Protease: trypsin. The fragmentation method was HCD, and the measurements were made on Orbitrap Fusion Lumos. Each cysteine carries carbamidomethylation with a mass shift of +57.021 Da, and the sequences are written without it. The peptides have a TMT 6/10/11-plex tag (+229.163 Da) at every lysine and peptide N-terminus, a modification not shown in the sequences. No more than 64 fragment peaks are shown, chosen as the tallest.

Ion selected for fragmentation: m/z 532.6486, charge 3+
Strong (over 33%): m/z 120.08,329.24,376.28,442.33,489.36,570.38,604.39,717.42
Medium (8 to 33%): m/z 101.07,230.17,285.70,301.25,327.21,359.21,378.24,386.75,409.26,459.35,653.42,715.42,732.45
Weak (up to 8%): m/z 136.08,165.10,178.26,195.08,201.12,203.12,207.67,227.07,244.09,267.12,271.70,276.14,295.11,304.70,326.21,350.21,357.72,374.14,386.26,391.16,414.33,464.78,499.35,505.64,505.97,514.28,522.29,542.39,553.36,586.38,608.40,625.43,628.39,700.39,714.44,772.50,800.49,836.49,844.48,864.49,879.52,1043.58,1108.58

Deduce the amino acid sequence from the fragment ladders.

For the precursor at m/z 532.6486 in charge state 3+, the neutral mass is 1594.924 Da.

y series | from C-terminus | start H2O + H+ (19.018):
y1 376.28: +357.26 = K(+229.16)
y2 489.36: +113.08 = L/I
y3 604.39: +115.03 = D
y4 732.45: +128.06 = Q
y5 879.52: +147.07 = F
Gap between the last y ion and the whole peptide (MH+): 716.41 = a gap, left open

b fragments, read from the N-terminus, starting with one proton (1.007):
b1 329.24: +328.23 = V with the terminal +229.16
b2 442.33: +113.09 = L/I
b3 570.38: +128.05 = Q
b4 717.42: +147.04 = M(+15.99)
b5 864.49: +147.07 = F

It matches VIQM(+15.99)FQDIK, which is 1594.916 Da by calculation. Telling L from I takes more than these masses.

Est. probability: 99%
Fragment ions: b3 570.38, y1 376.28, y3 604.39, b2 442.33, y2 489.36, immonium F 120.08, b1 329.24, b4 717.42, intact tag 230.17, y4-NH3 715.42, y4 732.45, b4-CH4SO 653.42, a1 301.25, immonium Q 101.07, a3 542.39, a2 414.33, y5 879.52, b5 864.49, int. FQ 276.14, int. M(+15.99)F-CO 267.12, b4-NH3 700.39, int. QD 244.09, y4-H2O++ 357.72, b5-CH4SO 800.49, y4-H2O 714.44, b7-CH4SO 1043.58, y3-H2O 586.38, a5 836.49, int. FQD 391.16, b3-NH3 553.36, int. M(+15.99)F 295.11